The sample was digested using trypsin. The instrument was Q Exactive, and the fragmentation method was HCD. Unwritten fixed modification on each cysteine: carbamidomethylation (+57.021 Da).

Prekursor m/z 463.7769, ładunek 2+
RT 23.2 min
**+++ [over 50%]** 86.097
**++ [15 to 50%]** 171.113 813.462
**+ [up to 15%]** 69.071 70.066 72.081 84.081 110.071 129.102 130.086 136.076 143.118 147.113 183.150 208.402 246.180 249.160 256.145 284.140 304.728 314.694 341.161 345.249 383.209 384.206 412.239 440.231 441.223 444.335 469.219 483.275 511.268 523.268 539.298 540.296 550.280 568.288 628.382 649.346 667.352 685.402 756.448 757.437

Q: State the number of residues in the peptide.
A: 9 amino acid residues.

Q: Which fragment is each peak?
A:
- y1 +K, 147.113
- y2 +V, 246.180
- y3 +V, 345.249
- y5 +PW, 628.382
- y5²⁺, 314.694
- y6 +G, 685.402
- y7 +A, 756.448
- y8 +G, 813.462
- b2 +IG, 171.113
- y1-H2O, 129.102
- y1-NH3, 130.086
- a2, 143.118
- int PW-CO, 256.145
- int PW, 284.140
- int GPW, 341.161
- int PWV, 383.209
- int GPWV, 440.231
- imm P, 70.066
- imm V, 72.081
- imm K-NH3, 84.081
- imm L/I, 86.097

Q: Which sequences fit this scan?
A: {"IGAGPWVVK": "99%"}